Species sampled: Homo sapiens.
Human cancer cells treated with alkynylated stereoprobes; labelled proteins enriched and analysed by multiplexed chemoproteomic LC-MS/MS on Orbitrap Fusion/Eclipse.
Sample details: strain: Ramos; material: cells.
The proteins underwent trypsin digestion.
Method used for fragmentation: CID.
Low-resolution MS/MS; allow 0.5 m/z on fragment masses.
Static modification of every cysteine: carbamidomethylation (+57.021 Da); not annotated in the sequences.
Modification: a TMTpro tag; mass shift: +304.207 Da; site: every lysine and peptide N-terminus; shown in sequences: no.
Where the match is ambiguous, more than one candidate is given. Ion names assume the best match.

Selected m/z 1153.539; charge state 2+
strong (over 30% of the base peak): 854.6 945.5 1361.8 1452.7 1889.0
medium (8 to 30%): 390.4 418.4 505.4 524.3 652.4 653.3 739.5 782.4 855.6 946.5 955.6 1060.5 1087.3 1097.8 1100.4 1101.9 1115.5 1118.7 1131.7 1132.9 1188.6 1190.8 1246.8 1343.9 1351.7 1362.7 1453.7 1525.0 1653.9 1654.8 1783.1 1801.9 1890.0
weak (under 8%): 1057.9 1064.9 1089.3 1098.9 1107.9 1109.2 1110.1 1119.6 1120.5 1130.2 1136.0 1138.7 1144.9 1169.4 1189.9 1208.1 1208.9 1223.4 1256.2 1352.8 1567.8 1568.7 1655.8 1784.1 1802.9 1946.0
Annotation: a1 at 390.4; b1 at 418.4; b2 at 505.4; y3 at 524.3; b3 at 652.4; y4 at 653.3; b4 at 739.5; y5 at 782.4; b5 at 854.6; b5 iso1 at 855.6; y6 at 945.5; y6 iso1 at 946.5; b6 at 955.6; y7 at 1060.5; b7 at 1118.7; b7 iso1 at 1119.6; prec-H2O^2 at 1144.9; y8 at 1188.6; b8 at 1246.8; b9-H2O at 1343.9; y9 at 1351.7; y9 iso1 at 1352.8; b9 at 1361.8; b9 iso1 at 1362.7; y10 at 1452.7; y10 iso1 at 1453.7; b10 at 1525.0; y11 at 1567.8; y11 iso1 at 1568.7; b11 at 1653.9; y12 at 1654.8; y12 iso1 at 1655.8; y13 at 1801.9; y13 iso1 at 1802.9; y14 at 1889.0; y14 iso1 at 1890.0; b13 at 1946.0
Likeliest peptide: LSFSDTYQDYEEYWR, secure
Mods: only the fixed ones | Intensity explained: 77% | Bonds covered: 13 of 14 | Source protein: Probable ATP-dependent RNA helicase DDX20 (DDX20, Q9UHI6) | Residues: 764-778 | Precursor neutral mass: 2305.063 Da